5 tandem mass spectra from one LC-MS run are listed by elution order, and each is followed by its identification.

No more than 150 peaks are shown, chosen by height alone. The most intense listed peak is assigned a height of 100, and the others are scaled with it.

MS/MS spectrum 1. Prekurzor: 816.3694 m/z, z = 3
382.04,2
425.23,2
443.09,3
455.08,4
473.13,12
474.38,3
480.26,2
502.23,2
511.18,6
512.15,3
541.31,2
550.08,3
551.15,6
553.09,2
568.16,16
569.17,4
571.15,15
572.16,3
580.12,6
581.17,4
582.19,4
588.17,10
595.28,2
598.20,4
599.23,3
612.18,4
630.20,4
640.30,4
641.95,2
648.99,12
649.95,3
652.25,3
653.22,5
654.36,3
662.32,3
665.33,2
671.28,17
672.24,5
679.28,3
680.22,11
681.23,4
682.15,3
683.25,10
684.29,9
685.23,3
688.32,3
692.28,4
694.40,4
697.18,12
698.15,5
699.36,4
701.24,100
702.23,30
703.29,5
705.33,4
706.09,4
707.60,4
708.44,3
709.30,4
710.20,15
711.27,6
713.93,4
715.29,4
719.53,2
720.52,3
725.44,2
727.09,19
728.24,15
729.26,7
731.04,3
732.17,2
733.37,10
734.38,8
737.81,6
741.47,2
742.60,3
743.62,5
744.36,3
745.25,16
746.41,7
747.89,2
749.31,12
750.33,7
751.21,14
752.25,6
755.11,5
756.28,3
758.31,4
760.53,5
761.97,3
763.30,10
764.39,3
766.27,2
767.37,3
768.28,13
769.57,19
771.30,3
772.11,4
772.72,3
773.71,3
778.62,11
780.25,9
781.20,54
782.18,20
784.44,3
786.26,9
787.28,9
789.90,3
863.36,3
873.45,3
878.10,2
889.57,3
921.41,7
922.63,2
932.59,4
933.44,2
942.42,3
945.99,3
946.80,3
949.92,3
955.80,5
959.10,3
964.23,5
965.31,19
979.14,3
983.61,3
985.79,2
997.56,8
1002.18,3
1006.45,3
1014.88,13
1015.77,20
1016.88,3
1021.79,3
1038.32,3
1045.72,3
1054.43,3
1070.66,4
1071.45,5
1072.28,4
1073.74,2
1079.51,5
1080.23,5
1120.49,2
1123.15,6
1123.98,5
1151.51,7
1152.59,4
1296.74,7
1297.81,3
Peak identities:
942.42 y8
1071.45 y9
648.99 y11^2+
1014.88 y18^2+
749.31 y20^3+
781.20 b8
1151.51 b11
763.30 b8-H2O
764.39 b8-H2O 13C
782.18 b8 13C
1072.28 y9 13C
1152.59 b11 13C
Candidate sequences: {"DSSETSSSKELPKEEEKESSSF": 0.99}
Modifications: none; Mass error: -0.3 ppm; From protein: Metaxin-like protein C409.19c (SPBC409.19c, Q9UUA5); Position in protein: 381-402

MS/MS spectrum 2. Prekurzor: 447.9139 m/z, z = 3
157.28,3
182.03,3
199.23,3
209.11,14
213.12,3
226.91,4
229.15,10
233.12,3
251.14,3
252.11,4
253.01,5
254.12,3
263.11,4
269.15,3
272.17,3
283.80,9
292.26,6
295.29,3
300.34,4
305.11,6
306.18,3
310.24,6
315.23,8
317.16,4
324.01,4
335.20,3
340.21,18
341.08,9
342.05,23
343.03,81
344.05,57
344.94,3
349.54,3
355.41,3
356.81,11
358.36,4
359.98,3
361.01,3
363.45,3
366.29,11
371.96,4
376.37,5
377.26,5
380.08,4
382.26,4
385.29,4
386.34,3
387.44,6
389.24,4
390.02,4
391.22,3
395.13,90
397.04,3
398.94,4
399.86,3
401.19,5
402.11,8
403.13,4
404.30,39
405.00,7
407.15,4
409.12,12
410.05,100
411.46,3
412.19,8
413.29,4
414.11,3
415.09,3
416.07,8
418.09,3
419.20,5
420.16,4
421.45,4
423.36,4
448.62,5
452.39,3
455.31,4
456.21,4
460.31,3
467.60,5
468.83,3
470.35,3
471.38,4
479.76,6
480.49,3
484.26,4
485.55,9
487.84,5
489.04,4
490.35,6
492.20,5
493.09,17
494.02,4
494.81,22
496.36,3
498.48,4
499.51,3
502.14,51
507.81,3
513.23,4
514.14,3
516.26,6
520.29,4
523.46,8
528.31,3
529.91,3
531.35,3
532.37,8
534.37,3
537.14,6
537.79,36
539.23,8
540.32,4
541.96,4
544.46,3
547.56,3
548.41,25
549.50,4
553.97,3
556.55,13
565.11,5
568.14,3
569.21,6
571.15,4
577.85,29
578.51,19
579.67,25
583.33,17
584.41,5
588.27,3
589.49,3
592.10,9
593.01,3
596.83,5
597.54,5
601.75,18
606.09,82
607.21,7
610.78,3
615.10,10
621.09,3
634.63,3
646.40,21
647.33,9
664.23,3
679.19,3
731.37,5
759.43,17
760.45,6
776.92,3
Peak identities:
269.15 y2
340.21 y3
583.33 y5
410.05 y11^3+
272.17 b2
532.37 b4
646.40 b6
759.43 b7
502.14 b9^2+
606.09 b11^2+
404.30 b11^3+
584.41 y5 13C
647.33 b6 13C
760.45 b7 13C
Candidate sequences: {"DRLFGGIKDAHL": 0.99}
Modifications: none; Mass error: -0.2 ppm; From protein: Glutathione reductase (pgr1, P78965); Position in protein: 335-346

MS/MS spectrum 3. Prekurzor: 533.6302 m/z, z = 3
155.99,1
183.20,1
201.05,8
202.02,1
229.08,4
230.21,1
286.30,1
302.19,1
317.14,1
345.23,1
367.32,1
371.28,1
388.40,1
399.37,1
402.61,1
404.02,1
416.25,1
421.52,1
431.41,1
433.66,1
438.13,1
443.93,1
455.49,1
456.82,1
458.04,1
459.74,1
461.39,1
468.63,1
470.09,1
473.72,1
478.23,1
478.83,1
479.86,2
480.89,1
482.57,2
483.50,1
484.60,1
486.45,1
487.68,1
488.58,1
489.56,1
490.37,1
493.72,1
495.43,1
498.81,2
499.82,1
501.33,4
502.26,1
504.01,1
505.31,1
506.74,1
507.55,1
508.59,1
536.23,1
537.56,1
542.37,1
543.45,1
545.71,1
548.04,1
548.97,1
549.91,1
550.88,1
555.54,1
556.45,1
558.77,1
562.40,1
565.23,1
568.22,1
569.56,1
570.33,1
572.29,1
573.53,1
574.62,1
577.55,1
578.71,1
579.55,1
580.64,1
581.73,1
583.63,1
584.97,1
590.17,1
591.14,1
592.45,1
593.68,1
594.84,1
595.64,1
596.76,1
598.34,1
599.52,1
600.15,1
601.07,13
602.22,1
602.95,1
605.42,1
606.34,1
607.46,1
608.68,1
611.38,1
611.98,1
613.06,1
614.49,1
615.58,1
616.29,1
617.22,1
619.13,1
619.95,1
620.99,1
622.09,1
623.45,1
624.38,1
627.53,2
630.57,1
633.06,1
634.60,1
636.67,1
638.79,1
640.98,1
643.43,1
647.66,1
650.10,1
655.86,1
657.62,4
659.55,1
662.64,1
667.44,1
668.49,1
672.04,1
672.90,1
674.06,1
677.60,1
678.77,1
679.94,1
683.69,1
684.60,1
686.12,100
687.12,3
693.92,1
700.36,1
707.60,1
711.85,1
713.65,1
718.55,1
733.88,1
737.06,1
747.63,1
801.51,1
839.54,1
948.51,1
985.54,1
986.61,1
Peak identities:
501.33 y5
601.07 y11^2+
657.62 y12^2+
686.12 y13^2+
229.08 b2
201.05 a2
502.26 y5 13C
Candidate sequences: {"DIGIDESRVIPGSLK": 0.90}
Modifications: none; Mass error: +0.8 ppm; From protein: Alanine--tRNA ligase (ala1, O13914); Position in protein: 163-177

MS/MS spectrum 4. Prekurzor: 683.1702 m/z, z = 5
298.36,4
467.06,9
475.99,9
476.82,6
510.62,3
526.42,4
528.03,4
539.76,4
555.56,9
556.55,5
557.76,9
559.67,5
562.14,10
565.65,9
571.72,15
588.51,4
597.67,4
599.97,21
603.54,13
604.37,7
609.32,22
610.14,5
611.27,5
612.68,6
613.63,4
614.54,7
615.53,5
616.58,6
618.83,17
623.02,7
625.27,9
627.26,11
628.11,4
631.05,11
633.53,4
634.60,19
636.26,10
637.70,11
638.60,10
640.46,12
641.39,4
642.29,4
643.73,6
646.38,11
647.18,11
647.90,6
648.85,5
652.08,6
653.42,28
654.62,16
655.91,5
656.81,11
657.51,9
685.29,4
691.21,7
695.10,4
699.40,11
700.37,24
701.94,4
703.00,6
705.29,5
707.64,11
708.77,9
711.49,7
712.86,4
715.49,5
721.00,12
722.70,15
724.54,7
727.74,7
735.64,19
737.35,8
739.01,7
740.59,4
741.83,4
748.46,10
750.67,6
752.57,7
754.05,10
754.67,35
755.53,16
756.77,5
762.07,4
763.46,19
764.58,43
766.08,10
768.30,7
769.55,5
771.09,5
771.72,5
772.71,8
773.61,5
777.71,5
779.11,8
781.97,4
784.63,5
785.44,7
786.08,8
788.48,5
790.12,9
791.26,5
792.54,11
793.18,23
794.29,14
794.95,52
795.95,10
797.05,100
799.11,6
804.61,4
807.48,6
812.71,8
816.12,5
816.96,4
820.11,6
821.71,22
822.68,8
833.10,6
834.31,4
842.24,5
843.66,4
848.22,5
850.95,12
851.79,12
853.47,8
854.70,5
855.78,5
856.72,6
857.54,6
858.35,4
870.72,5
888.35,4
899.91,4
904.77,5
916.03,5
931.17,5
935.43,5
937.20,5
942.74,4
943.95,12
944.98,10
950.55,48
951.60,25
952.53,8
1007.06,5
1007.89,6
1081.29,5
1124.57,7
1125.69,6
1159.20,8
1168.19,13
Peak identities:
653.42 y6
754.67 y7
853.47 y8
950.55 y9
766.08 y14^2+
850.95 y16^2+
755.53 y7 13C
951.60 y9 13C
Candidate sequences: {"DEDDKKRILNGLKWLGMFSSKPVTPRGNPL": 0.99}
Modifications: none; Mass error: +0.4 ppm; From protein: Saccharopine dehydrogenase [NADP(+), L-glutamate-forming] (lys9, O59711); Position in protein: 310-339

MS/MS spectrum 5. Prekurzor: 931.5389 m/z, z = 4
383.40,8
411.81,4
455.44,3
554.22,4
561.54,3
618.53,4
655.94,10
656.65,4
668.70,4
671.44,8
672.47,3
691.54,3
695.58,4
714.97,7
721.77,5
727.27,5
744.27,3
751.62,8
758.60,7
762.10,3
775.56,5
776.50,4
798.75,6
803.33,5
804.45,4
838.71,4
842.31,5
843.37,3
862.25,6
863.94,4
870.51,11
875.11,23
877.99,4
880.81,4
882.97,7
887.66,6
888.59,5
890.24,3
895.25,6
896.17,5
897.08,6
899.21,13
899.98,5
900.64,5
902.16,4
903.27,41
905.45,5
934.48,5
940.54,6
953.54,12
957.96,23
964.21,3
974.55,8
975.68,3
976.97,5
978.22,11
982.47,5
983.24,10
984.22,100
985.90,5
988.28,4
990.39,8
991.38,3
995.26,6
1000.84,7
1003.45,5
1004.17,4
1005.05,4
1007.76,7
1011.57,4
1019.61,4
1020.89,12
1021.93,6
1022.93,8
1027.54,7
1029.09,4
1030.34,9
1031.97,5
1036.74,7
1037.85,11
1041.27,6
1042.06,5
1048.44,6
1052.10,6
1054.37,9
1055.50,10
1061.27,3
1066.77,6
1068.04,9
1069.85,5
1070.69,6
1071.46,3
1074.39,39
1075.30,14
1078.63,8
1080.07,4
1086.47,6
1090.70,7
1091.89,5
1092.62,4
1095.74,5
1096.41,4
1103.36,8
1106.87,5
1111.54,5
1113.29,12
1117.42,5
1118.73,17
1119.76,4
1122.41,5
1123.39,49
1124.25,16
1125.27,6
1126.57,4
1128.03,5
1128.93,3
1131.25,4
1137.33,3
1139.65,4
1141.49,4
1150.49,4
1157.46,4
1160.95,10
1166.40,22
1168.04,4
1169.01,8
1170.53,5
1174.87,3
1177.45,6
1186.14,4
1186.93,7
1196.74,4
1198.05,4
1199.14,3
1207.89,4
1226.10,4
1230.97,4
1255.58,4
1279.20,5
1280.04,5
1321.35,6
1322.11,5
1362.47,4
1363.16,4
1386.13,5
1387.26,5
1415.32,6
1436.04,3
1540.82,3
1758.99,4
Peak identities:
671.44 y6
953.54 y9
1066.77 y10
983.24 y19^2+
655.94 y19^3+
1118.73 y22^2+
1169.01 y23^2+
1074.39 y32^3+
1123.39 y33^3+
1758.99 b17
1022.93 b20^2+
1055.50 b10-H2O
672.47 y6 13C
Candidate sequences: {"DLKFGVDARASLLTGVDTLARAVSVTLGPKGRNVLI": 0.90}
Modifications: none; Mass error: +1.6 ppm; From protein: Heat shock protein 60, mitochondrial (hsp60, Q09864); Position in protein: 36-71

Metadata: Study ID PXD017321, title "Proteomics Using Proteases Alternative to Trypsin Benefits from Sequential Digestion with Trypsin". The material is from Schizosaccharomyces pombe OY26. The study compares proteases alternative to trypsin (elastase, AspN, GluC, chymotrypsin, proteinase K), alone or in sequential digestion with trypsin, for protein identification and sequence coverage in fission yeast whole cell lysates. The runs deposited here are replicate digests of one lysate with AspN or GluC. Conditions of this sample: strain: oy26; material: whole cell lysate; extract: in-gel digest with AspN. Proteins were digested with Asp-N. The fragmentation method was CID, and the measurements were made on LTQ Orbitrap Elite. The fragment scans are low resolution (about ±0.5 m/z).